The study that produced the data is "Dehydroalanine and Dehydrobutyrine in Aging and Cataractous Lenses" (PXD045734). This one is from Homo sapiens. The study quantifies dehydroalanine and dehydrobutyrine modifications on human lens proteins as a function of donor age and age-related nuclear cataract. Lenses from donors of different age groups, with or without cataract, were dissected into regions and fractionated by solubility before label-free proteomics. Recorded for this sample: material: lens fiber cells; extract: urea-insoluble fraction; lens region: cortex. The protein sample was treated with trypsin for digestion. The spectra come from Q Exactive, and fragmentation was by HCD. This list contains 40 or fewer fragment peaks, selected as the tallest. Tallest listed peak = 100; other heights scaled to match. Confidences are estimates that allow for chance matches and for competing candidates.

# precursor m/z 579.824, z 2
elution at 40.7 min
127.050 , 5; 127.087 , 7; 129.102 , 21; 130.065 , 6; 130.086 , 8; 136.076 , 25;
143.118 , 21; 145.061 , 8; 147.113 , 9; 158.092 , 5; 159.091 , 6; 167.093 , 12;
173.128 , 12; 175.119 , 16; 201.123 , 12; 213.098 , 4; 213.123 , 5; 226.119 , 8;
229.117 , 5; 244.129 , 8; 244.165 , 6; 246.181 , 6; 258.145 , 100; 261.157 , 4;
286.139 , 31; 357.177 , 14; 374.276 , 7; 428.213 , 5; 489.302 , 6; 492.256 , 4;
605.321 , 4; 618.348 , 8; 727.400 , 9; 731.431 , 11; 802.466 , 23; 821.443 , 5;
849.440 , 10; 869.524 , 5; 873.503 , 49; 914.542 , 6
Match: (cam)-DLAALEDKVK, tentative; D(cam)LAALEDKVK, doubtful
The peaks do not settle the modification site.
Neutral mass: 1157.633 Da
Fragment assignments, assuming the first:
y1-H2O: 129.102
y1-NH3: 130.086
a1: 145.061
y1: 147.113
internal-DK: 244.129
y2: 246.181
a2: 258.145
b2: 286.139
b3: 357.177
y3: 374.276
b4: 428.213
y4: 489.302
y5: 618.348
y6: 731.431
y7: 802.466
y8: 873.503